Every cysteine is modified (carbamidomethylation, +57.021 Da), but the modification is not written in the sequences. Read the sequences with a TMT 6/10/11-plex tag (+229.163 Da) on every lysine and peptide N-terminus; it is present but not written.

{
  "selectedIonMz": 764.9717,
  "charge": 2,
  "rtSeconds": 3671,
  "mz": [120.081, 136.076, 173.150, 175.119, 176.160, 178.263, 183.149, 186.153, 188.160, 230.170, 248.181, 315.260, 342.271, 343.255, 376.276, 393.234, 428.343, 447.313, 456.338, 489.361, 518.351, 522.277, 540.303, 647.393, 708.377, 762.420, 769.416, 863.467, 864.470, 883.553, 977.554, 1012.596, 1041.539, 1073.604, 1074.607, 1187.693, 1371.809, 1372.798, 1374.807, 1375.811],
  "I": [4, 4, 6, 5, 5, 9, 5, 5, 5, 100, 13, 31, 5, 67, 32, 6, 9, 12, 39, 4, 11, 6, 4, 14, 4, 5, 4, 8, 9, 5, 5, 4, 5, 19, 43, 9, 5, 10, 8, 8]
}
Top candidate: LLPLTDEAAK
Assignment confidence: 0.99
Modified residues: only the fixed ones; Molecular formula: C64[13C]8H123N13[15N]2O20; Calculated mass: 1527.9278 Da; Error: +0.7 ppm; Matched intensity: 63%; Bond coverage: 8 of 9; Neutral mass: 1527.929 Da
Explained peaks:
mz,ion
230.170,tag ion
315.260,a1
343.255,b1
376.276,y1
428.343,a2
447.313,y2
456.338,b2
518.351,y3
647.393,y4
762.420,y5
863.467,y6
1073.604,y8

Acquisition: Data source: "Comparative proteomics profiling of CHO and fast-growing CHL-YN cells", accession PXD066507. The sample was sourced from Cricetulus griseus. The sample: tmt channels: CHO-K1-IgG cells, CHL-YN-IgG cells, lung tissue (triplicates); fraction: 12. The protease used was trypsin. Note that the data were acquired on Orbitrap Fusion Lumos with HCD fragmentation.